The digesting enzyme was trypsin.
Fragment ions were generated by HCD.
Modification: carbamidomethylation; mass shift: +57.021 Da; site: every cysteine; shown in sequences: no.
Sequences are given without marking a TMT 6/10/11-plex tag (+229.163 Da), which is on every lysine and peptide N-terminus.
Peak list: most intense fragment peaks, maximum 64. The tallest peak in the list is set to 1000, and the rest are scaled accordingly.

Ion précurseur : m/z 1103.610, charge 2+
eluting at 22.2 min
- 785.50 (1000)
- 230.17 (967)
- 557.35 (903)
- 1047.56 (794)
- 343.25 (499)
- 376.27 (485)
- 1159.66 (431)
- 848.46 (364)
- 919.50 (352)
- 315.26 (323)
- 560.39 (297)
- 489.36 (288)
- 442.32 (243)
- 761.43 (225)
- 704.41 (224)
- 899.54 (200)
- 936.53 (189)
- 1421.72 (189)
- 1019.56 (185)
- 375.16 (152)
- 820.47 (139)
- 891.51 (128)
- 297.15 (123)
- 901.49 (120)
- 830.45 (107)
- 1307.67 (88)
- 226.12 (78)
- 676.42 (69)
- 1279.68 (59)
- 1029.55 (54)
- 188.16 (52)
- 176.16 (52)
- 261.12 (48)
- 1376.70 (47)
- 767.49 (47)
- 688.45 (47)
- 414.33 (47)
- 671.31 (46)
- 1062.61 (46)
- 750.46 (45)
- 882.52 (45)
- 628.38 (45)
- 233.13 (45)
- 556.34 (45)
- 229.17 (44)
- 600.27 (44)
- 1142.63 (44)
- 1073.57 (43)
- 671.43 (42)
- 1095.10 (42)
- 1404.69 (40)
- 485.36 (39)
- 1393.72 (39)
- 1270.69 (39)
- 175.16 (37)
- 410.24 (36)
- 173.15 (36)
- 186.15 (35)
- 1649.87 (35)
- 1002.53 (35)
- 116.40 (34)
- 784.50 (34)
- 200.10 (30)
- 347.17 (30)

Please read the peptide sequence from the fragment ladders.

Precursor: m/z 1103.610; charge: 2+; neutral mass: 2205.205 Da.

y-ion series, C-terminus onward, starting at 19.018 (water plus a proton):
y1 376.27: +357.25 = K(+229.16)
y2 489.36: +113.09 = L/I
y3 560.39: +71.03 = A
y4 688.45: +128.06 = Q
y5 785.50: +97.05 = P
y6 899.54: +114.04 = N
y7 1062.61: +163.07 = Y
y8 1159.66: +97.05 = P
y? 1649.87: +490.21 = unidentified residues
Taking the last y ion from MH+ leaves 556.34 = unidentified residues

b ladder, read from the N-terminal end, beginning with a proton (1.007):
b1 343.25: +342.24 = L/I with the terminal +229.16
b2 442.32: +99.07 = V
b3 557.35: +115.03 = D
b4 704.41: +147.06 = F
b5 761.43: +57.02 = G
b6 848.46: +87.03 = S
b7 919.50: +71.04 = A
b8 1047.56: +128.06 = Q
b10 1307.67: +260.11 = perhaps L/I + M(+15.99), or P + Y (order unknown)
b11 1421.72: +114.05 = N

This spectrum was matched to IVDFGSAQPYNPQALK, which has a computed mass of 2205.220 Da. Note that the steps do not separate L from I.

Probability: 99%
Fragment matches:
- 200.10: int AQ
- 226.12: int QP
- 230.17: cleaved tag
- 233.13: int PY-CO
- 261.12: int PY
- 297.15: int AQP
- 315.26: a1
- 343.25: b1
- 375.16: int PYN
- 376.27: y1
- 410.24: int PQAL
- 414.33: a2
- 442.32: b2
- 489.36: y2
- 557.35: b3
- 560.39: y3
- 600.27: int PYNPQ
- 671.31: int PYNPQA
- 671.43: y4-NH3
- 676.42: a4
- 688.45: y4
- 704.41: b4
- 761.43: b5
- 785.50: y5
- 820.47: a6
- 830.45: b6-H2O
- 848.46: b6
- 882.52: y6-NH3
- 891.51: a7
- 899.54: y6
- 901.49: b7-H2O
- 919.50: b7
- 1019.56: a8
- 1029.55: b8-H2O
- 1047.56: b8
- 1062.61: y7
- 1095.10: precursor-NH3 2+
- 1142.63: y8-NH3
- 1159.66: y8
- 1270.69: y9-NH3
- 1279.68: a10
- 1307.67: b10
- 1393.72: a11
- 1404.69: b11-NH3
- 1421.72: b11
- 1649.87: y13